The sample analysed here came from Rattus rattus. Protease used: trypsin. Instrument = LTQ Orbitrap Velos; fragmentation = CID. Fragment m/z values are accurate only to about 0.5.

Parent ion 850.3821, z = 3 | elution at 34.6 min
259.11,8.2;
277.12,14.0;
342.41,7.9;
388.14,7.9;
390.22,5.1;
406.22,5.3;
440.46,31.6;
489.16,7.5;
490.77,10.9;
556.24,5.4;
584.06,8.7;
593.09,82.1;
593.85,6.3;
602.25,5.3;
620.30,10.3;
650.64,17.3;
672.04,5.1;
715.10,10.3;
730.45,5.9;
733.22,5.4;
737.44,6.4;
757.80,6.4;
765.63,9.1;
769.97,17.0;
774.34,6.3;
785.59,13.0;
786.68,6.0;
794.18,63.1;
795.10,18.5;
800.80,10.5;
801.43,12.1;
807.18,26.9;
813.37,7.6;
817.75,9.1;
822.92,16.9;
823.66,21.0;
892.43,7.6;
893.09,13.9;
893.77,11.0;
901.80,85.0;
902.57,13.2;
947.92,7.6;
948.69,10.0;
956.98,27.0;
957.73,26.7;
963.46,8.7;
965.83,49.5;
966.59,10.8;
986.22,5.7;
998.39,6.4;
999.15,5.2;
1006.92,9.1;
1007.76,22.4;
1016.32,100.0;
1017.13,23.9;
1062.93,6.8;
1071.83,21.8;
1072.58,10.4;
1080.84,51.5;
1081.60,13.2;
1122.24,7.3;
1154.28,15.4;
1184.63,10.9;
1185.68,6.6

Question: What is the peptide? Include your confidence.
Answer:
* [+42.0106]-AEM[+15.9949]ETQNTGTEDGFTPVTHRGGR (confidence 0.99)

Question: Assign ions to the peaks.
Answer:
342.41  y6^2
390.22  b3
440.46  y8^2
490.77  y9^2
593.09  y11^2
602.25  b5-H2O
620.30  b5
650.64  y12^2
715.10  y13^2
765.63  y14^2
769.97  y21^3
785.59  b14^2 or y15-NH3^2
794.18  y15^2
892.43  y17-H2O^2
901.80  y17^2
963.46  b8 or y9-NH3
965.83  y18^2
1016.32  y19^2
1080.84  y20^2
1154.28  y21^2
1184.63  y11
1185.68  y11 M+1